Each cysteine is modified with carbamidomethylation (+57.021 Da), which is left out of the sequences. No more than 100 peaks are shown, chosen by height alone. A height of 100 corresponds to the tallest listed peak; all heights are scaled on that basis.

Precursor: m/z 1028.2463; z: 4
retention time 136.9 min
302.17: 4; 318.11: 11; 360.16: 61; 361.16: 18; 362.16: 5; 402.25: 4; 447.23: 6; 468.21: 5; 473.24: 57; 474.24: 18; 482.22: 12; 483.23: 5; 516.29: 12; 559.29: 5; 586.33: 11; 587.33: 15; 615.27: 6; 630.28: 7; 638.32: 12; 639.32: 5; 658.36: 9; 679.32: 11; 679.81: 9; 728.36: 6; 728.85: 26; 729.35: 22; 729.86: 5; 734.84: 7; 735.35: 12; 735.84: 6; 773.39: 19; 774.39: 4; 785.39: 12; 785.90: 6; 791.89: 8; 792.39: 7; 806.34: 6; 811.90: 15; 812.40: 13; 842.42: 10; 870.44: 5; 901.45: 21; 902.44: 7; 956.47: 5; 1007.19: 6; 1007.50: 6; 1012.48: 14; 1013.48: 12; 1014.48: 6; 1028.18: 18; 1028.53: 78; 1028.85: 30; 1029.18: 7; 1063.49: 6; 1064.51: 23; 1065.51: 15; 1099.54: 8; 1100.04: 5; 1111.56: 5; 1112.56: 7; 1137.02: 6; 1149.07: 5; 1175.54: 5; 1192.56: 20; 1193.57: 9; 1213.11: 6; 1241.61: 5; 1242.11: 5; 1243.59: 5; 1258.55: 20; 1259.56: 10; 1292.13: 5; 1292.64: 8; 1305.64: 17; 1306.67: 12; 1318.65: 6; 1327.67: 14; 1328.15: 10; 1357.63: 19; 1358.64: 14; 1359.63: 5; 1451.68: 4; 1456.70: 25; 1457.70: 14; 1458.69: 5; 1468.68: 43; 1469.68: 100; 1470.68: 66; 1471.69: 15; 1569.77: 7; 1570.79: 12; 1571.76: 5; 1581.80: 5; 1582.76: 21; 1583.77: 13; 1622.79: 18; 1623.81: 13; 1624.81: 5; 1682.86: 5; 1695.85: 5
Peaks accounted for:
402.25: y3
468.21: b4
516.29: y4
559.29: internal-PGYLQ
587.33: y5
615.27: b5
658.36: y6
679.32: b12^2
679.81: b12^2+i
728.36: b6
728.85: b13^2
729.35: b13^2+i
773.39: y7
774.39: y7+i
785.39: b14^2
785.90: b14^2+i
811.90: y14^2
812.40: y14^2+i
870.44: b16^2
901.45: y8
902.44: y8+i
1064.51: y9
1065.51: y9+i
1175.54: y10-NH3
1192.56: y10
1193.57: y10+i
1258.55: b11
1305.64: y11
1318.65: y24-H2O^2
1327.67: y24^2
1357.63: b12
1358.64: b12+i
1359.63: b12+2i
1451.68: y12-NH3
1456.70: b13
1457.70: b13+i
1458.69: b13+2i
1569.77: b14
1570.79: b14+i
1622.79: y14
1623.81: y14+i
1624.81: y14+2i
1682.86: b15
Proposed sequence: (-17.03)-QVQEFLKDGDDVVIIGVFQGDSDPGYLQYQDAANNLR, probability 99%
Chemical formula: C182H273N47O62
Precursor error: -2.3 ppm
Cleavages seen: 19 of 36
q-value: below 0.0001
Residues whose order the peaks leave open: Q1-E4, K7-D11, V17-D23, P24-Y26, N35-R37

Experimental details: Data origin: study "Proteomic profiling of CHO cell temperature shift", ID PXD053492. Species sampled: Cricetulus griseus. Experimental condition: strain: CHO-K1 (monoclonal antibody producing); material: cells; medium: SFM-II; treatment: 37 °C (no shift). Peptides were produced with trypsin as the protease. These are HCD spectra acquired on Orbitrap Eclipse.